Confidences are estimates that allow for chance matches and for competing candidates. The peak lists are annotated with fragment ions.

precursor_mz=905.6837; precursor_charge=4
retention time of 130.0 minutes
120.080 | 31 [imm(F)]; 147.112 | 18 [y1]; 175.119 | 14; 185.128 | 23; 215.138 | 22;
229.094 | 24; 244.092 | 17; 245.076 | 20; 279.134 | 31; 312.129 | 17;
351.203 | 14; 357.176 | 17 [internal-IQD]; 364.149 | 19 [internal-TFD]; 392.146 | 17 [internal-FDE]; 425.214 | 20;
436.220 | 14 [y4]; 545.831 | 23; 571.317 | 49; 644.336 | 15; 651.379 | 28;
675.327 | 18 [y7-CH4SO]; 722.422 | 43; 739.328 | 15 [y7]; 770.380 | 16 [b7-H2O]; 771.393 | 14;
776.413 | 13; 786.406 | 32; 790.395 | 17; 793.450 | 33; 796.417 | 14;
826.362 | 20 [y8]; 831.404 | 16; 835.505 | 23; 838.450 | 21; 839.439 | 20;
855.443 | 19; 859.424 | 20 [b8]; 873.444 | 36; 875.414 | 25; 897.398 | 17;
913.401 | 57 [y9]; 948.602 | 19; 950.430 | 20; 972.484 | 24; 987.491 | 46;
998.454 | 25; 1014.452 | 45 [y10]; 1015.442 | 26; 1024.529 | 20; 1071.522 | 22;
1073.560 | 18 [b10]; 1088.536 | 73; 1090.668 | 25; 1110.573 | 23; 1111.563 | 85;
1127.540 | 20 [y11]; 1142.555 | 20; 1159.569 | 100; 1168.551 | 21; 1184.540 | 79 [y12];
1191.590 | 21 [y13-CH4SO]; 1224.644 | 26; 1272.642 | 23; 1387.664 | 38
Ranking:
  LMEATLEAITFDELVGIQDM[Oxidation]GAAGLTSSSSEM[Oxidation]AAK: moderate, 75%
  LM[Oxidation]EATLEAITFDELVGIQDMGAAGLTSSSSEM[Oxidation]AAK: very low, 15%
Localization is not certain.
From protein: Phosphoribosylformylglycinamidine synthase subunit PurL (purL, P65900)
Position in protein: 255-289
Taxon: Staphylococcus aureus
Precursor neutral mass: 3618.706 Da

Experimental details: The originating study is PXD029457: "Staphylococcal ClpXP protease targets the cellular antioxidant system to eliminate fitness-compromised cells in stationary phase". The sample was sourced from Staphylococcus aureus. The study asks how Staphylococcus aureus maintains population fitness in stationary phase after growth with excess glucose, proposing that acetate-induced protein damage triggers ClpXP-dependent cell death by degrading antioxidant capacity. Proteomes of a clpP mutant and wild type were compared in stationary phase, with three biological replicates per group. Enzymatic digestion was performed using trypsin. Run on Orbitrap Fusion Lumos.